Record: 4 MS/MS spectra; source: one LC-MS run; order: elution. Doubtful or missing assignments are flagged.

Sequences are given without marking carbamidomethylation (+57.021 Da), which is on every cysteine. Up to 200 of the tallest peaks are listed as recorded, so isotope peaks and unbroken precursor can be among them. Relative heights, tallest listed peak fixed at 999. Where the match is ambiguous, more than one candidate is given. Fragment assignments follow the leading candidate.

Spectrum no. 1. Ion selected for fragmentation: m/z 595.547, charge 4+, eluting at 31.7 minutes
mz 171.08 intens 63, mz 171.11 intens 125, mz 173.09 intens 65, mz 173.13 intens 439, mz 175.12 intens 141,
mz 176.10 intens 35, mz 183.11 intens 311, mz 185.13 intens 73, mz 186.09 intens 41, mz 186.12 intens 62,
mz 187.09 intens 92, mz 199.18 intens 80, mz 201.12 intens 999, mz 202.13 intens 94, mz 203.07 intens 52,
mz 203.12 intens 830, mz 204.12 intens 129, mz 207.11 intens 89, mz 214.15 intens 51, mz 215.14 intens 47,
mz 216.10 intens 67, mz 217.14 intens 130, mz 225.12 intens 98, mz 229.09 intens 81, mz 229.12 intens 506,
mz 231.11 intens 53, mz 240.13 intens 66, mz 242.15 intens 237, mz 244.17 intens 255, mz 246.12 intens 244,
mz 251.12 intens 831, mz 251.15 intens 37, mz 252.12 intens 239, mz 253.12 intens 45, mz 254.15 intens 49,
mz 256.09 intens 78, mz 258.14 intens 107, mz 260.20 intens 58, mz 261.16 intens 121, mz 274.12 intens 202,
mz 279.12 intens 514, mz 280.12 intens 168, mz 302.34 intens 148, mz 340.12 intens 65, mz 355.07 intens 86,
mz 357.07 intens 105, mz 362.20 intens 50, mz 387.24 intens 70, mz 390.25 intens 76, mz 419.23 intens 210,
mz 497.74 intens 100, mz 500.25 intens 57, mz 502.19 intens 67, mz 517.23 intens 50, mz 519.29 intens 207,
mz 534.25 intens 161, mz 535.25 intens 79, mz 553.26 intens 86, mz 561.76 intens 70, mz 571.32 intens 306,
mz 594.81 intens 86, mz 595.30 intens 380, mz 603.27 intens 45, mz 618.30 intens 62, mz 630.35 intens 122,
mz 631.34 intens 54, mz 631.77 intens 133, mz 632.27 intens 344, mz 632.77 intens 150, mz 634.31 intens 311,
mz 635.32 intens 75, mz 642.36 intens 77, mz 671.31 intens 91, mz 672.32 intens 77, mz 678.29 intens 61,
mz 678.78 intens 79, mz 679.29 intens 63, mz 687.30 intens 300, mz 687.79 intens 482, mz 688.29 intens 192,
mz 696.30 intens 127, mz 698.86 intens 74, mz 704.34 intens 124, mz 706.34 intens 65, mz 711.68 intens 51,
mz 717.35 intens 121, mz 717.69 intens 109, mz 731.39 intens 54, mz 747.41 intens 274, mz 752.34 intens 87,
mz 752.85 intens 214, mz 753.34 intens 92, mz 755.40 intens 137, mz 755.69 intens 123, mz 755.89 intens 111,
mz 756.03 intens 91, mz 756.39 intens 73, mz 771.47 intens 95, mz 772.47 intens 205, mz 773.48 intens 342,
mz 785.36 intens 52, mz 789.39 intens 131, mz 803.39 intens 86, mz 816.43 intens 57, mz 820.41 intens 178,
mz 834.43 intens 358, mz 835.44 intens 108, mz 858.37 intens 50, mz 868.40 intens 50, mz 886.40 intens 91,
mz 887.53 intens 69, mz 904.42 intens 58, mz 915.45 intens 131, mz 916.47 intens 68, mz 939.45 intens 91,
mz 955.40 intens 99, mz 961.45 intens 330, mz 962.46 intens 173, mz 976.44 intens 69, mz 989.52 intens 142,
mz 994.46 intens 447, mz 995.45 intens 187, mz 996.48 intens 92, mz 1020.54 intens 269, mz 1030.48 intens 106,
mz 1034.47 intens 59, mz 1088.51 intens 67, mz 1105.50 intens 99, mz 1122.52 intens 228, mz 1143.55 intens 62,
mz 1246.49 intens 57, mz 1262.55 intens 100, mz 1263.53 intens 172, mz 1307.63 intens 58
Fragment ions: no assignments
Top candidate: no confident match

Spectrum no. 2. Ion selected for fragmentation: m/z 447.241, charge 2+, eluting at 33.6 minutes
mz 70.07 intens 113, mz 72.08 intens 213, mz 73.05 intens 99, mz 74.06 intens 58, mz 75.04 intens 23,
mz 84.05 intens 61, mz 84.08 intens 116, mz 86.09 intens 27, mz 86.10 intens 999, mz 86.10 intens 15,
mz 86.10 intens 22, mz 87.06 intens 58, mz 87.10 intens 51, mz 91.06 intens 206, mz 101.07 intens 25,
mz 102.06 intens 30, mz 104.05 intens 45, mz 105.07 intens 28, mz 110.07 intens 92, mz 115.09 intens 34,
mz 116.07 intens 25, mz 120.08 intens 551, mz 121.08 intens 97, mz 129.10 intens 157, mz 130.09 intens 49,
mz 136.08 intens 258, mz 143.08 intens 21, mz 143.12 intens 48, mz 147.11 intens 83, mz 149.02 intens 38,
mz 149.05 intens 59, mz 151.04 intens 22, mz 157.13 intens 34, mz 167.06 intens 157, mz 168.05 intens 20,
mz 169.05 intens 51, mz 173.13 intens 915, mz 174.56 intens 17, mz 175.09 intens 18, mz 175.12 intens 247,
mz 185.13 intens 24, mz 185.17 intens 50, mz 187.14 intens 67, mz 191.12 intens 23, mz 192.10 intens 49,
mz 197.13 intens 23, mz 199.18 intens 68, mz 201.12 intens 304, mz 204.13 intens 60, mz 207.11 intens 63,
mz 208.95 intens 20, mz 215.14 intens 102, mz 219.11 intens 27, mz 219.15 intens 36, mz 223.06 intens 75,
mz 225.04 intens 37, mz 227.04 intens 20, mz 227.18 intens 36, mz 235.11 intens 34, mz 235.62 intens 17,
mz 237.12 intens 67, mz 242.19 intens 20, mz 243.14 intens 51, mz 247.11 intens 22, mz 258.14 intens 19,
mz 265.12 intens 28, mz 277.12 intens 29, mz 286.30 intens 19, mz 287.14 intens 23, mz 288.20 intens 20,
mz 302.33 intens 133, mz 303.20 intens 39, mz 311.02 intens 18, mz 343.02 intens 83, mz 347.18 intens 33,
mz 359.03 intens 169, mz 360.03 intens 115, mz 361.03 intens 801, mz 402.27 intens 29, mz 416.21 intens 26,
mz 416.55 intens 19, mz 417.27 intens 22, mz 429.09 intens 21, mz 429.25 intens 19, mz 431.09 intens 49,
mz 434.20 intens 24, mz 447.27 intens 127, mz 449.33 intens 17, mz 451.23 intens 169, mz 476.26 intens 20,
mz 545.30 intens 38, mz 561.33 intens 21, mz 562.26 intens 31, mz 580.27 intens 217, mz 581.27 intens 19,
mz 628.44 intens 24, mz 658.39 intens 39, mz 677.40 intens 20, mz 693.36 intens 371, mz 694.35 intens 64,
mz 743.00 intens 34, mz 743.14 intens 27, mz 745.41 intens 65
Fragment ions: imm(E-H2O) 84.05; imm(L/I) 86.10; imm(E) 102.06; imm(F) 120.08; imm(F) iso1 121.08; a2 173.13; y1 175.12; int LL-CO 199.18; b2 201.12; int LE-CO 215.14; int LL 227.18; int LE 243.14; int EF 277.12; y2-NH3 287.14; y5++ 347.18; y3-NH3 434.20; y3 451.23; y4-H2O 562.26; y4 580.27; y5 693.36; y5 iso1 694.35
Top candidate: SLLEFER
How sure: 45%
Alternative assignments: n/a

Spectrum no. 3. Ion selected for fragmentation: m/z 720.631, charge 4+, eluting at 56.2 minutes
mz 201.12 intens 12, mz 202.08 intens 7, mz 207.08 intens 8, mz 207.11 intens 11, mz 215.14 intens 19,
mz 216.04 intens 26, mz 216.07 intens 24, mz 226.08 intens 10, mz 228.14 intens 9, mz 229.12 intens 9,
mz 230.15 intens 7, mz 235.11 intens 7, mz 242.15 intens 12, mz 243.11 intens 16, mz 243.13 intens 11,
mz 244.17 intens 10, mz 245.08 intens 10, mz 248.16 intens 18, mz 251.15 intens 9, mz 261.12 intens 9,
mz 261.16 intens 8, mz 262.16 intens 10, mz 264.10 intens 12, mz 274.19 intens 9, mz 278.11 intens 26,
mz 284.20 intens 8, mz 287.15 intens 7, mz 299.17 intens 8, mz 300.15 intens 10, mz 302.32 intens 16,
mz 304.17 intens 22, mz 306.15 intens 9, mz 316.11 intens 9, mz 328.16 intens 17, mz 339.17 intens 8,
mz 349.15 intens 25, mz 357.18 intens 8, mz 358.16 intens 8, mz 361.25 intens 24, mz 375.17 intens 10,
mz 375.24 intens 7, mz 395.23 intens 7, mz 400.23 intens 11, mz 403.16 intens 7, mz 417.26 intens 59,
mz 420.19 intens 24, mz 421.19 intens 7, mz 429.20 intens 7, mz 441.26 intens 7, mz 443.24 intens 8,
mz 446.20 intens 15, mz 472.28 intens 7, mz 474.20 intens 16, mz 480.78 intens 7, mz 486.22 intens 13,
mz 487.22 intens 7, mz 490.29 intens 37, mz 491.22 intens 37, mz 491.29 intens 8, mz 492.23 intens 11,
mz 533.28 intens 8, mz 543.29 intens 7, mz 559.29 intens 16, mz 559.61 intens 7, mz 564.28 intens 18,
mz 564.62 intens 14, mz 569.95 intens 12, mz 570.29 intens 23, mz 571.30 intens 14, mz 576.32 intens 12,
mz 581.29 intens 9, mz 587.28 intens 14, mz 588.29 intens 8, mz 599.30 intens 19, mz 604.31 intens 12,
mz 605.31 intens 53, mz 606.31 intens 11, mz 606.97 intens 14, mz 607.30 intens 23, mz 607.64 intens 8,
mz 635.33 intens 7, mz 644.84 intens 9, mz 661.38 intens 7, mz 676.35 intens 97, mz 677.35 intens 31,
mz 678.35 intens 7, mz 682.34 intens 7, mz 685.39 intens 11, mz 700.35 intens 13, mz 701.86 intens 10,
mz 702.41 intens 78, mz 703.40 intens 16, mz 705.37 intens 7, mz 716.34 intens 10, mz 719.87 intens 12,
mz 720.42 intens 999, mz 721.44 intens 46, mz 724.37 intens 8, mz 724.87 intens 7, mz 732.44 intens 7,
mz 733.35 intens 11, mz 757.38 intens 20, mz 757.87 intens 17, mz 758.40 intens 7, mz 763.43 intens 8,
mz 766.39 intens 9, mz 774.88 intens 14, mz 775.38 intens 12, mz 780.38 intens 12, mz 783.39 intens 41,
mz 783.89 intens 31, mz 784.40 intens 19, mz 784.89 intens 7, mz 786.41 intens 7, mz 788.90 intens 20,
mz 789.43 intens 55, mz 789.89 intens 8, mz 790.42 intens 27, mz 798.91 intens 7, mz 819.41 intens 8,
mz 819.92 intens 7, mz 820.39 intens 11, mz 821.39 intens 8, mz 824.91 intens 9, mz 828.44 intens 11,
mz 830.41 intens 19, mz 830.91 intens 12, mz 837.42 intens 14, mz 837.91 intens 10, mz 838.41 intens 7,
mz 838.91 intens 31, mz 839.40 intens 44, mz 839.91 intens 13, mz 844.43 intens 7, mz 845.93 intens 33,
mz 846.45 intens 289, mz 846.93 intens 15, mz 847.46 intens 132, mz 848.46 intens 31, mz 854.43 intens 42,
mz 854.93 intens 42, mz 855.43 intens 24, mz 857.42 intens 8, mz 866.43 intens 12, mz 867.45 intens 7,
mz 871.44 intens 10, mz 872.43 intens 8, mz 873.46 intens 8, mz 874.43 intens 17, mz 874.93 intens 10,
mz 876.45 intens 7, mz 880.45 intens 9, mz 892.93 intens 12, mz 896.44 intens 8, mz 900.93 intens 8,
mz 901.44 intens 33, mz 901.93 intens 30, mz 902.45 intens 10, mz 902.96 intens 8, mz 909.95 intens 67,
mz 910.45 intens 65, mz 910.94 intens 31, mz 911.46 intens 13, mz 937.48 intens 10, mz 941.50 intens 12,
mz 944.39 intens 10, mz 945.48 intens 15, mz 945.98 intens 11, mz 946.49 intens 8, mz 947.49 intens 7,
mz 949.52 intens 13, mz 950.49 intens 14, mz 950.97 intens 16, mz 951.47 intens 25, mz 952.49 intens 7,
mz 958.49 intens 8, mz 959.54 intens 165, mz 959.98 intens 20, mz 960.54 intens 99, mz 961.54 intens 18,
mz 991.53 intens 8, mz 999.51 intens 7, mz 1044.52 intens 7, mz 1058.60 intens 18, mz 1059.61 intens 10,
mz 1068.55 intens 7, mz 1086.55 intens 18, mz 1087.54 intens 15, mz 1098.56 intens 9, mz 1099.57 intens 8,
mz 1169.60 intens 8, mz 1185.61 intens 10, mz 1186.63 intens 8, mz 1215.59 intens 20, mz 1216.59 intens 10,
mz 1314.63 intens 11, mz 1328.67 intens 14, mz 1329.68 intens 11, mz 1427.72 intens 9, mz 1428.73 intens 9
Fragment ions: no assignments
Top candidate: no confident match

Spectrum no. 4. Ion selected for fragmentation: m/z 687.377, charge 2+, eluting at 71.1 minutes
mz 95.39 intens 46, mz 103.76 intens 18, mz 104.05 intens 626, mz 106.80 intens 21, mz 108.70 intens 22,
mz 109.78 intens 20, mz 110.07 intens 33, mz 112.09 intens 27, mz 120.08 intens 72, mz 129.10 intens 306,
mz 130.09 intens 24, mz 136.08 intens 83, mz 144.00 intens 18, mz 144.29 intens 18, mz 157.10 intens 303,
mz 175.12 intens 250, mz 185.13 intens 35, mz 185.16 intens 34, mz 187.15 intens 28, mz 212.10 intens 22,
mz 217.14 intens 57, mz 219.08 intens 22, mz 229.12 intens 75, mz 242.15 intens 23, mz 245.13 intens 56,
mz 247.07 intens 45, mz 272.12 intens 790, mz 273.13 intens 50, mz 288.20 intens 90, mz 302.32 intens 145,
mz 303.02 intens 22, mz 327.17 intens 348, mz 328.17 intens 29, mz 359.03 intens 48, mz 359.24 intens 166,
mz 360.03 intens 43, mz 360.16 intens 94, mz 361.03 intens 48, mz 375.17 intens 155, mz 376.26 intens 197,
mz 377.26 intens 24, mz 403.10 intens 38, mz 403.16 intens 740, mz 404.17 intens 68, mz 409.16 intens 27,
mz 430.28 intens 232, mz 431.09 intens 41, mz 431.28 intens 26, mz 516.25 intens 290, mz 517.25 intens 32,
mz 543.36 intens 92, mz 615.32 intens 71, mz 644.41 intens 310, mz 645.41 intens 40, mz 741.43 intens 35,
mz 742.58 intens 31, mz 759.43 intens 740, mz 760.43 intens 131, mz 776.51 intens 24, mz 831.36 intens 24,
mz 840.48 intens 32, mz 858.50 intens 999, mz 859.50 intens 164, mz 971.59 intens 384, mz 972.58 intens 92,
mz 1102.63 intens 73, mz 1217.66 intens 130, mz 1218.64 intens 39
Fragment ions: no assignments
Top candidate: no confident match

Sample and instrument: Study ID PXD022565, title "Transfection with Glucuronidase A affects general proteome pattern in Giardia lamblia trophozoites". Derived from Giardia duodenalis assemblage B. Protease: trypsin. Measured on Q Exactive HF (HCD).